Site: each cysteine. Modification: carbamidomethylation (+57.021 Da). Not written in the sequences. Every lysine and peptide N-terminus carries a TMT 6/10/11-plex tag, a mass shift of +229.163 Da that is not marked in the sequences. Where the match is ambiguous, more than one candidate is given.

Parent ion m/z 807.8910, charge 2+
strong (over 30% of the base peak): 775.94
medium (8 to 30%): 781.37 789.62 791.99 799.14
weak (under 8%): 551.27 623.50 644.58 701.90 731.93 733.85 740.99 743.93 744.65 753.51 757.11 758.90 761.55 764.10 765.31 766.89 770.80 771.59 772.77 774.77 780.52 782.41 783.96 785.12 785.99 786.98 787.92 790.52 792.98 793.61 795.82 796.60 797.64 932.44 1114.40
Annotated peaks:
799.14 prec-H2O++
Candidate: TGYSM[Oxidation]VQENGQR [possible]
Measured neutral mass: 1613.767 Da

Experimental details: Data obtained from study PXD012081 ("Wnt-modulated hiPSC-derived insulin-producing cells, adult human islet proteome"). The analysed material came from Homo sapiens. Sample conditions: run type: fraction series; material: hiPSC-derived pancreatic endocrine cells and adult pancreatic islets (mixed in TMT pool); extract: basic pH reversed-phase peptide fraction. Digestion of the proteins employed trypsin. Instrument used: Orbitrap Fusion. Fragmentation used: CID. The fragment scans are low resolution (about ±0.5 m/z).